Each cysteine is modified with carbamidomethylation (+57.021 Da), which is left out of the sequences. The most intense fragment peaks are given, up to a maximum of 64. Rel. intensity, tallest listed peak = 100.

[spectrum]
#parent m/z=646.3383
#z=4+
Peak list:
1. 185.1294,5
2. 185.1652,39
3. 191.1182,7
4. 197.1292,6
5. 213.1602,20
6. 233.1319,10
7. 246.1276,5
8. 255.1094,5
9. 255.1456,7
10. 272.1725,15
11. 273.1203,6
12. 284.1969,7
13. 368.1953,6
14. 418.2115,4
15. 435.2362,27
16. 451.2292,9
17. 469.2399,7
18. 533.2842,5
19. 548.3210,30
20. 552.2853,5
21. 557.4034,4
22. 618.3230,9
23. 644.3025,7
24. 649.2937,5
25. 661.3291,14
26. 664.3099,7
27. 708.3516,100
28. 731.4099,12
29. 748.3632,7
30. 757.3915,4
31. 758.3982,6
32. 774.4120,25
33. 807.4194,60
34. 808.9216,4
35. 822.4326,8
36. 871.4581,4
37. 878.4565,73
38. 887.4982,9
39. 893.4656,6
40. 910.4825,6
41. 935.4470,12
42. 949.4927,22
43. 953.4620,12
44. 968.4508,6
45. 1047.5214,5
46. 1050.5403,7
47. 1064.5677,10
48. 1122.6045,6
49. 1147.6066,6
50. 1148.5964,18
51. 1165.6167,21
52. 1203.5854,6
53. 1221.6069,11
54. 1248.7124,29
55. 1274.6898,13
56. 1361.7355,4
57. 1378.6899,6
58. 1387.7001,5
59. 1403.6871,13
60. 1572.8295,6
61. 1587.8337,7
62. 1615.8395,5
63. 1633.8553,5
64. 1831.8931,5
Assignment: VIALCHQAK(+43.01)TPVGNTAAVCIYPR (0.90)
Error: -0.6 ppm
Intensity explained: 67%
Order taken from the database: V1-I2, L4-Q7, P11-V12, G13-N14, P22-R23
Peaks accounted for:
* 185.1294 = internal-IA
* 185.1652 = a2
* 197.1292 = internal-PV
* 213.1602 = b2
* 255.1094 = internal-GNT-18
* 255.1456 = y2-17
* 272.1725 = y2
* 273.1203 = internal-GNT
* 284.1969 = b3
* 368.1953 = internal-PVGN
* 418.2115 = y3-17
* 435.2362 = y3
* 469.2399 = internal-PVGNT
* 548.3210 = y4
* 708.3516 = y5
* 758.3982 = b14-17(2+)
* 807.4194 = y6
* 808.9216 = b15-17(2+)
* 822.4326 = b7
* 878.4565 = y7
* 893.4656 = b8
* 949.4927 = y8
* 1050.5403 = y9
* 1064.5677 = b9
* 1147.6066 = b10-18
* 1148.5964 = b10-17
* 1165.6167 = b10
* 1203.5854 = y11-18
* 1221.6069 = y11
* 1361.7355 = b12
* 1615.8395 = b15-18
* 1633.8553 = b15

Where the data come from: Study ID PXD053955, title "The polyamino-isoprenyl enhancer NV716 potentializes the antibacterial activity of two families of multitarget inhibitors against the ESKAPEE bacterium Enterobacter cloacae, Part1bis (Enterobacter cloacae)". Species: Enterobacter cloacae. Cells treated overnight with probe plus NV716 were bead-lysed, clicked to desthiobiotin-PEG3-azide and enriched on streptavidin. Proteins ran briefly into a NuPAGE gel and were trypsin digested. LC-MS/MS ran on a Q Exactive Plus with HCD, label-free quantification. Recorded for this sample: strain: ATCC 23355; material: cell lysate; extract: streptavidin enrichment of click-labelled proteins. Digestion was done with trypsin. The measurements were made on Q Exactive Plus. The peak lists were processed by MaxQuant, which moves fragments of known charge to their 1+ m/z.